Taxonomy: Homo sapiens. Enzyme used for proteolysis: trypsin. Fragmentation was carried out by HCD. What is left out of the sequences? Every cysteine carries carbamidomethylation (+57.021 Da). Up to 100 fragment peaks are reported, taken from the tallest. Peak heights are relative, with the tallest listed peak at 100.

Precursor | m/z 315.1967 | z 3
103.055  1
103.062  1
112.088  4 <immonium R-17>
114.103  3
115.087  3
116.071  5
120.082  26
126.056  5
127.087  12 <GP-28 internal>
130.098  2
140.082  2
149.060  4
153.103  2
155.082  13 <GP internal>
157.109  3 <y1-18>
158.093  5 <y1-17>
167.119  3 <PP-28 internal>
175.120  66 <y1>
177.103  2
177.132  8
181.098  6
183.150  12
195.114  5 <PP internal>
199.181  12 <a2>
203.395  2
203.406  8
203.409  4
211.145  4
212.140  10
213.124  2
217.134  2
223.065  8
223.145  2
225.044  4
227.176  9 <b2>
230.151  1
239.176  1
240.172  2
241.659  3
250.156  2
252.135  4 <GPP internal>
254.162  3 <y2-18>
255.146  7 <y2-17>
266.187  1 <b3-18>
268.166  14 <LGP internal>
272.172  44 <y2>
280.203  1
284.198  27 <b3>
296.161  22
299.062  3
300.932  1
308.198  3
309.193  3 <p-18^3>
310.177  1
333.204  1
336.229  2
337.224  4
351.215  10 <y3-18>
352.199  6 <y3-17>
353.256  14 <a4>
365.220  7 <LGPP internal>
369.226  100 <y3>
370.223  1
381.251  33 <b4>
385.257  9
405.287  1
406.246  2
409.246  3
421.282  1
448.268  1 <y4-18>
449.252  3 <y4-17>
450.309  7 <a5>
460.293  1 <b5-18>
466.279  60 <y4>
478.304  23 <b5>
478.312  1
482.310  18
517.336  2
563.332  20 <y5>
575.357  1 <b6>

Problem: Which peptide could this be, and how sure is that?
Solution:
1. LLGPPPPPR, almost certain

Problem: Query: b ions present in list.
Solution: b2, b3, b4, b5 and b6.

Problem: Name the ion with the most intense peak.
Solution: m/z 369.226, ion y3, the last 3 residues (PPR), charge 1+.

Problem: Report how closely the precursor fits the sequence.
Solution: Against the calculated m/z of 315.1956, the error is +3.4 ppm.